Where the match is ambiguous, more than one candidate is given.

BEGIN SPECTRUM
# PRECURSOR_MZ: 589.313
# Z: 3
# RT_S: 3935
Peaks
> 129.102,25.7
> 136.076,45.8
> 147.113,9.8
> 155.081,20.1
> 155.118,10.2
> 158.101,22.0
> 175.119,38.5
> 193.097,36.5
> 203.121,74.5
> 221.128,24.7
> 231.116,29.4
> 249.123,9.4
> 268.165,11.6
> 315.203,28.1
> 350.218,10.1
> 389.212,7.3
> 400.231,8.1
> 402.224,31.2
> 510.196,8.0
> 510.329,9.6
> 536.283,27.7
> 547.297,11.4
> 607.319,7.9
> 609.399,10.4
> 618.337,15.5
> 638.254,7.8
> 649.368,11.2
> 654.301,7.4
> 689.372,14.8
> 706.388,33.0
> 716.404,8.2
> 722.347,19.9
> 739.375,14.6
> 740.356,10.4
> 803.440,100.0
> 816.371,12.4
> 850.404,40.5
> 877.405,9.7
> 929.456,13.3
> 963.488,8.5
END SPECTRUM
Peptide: LVHGEADQLPGLFVDR
Match confidence: 99%
Modifications: none; Theoretical neutral mass: 1764.9159 Da; Cleavages seen: 10 of 15; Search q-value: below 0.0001; Protein's organism: Myxococcus xanthus; Residues whose order the peaks leave open: L1-H3, G4-E5, L12-F13, V14-D15
Fragment annotation: 155.081 [int PG], 175.119 [y(1)], 268.165 [int LPG], 350.218 [b(3)], 389.212 [y(3)], 402.224 [y(7)++], 536.283 [b(5)], 607.319 [b(6)], 649.368 [y(5)], 706.388 [y(6)], 722.347 [b(7)], 803.440 [y(7)], 850.404 [b(8)], 963.488 [b(9)]

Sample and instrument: organism=Myxococcus xanthus DK 1622. Experimental condition: strain: DK1622 derivative. Proteolysis: trypsin. The peptides were measured on Q Exactive.